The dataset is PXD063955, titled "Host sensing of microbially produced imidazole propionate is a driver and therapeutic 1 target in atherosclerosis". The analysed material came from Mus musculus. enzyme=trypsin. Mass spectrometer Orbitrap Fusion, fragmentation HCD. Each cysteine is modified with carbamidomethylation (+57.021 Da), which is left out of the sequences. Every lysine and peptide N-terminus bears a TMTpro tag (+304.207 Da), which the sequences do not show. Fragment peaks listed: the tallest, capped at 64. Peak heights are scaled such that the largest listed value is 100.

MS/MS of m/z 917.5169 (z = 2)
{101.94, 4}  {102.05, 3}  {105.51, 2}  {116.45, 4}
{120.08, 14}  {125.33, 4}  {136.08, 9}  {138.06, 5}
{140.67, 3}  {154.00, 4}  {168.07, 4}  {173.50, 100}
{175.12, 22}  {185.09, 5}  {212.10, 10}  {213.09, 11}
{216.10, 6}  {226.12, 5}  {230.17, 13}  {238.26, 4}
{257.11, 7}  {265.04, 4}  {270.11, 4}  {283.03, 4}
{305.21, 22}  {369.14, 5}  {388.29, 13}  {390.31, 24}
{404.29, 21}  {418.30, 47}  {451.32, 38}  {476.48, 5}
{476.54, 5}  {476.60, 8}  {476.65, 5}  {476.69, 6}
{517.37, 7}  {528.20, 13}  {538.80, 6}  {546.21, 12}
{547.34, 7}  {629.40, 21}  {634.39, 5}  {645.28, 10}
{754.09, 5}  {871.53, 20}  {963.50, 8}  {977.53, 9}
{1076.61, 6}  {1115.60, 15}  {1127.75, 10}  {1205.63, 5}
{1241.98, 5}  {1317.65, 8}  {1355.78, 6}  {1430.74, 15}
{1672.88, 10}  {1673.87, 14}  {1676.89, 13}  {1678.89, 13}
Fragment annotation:
imm(E): 102.05
y1: 175.12
cleaved tag: 305.21
b1: 404.29
b2: 517.37
y5: 629.40
y7: 871.53
b6: 963.50
y9: 1115.60
b8: 1205.63
y11: 1317.65
y12: 1430.74
First choice: VISDEDLELLLDR 90%
Modifications: only the fixed ones
Matched intensity: 24%
Bond coverage: 6 of 12
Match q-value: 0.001
Source protein: Lymphocyte-specific helicase (Hells, Q60848)
Residues: 774-786
Observed mass: 1833.019 Da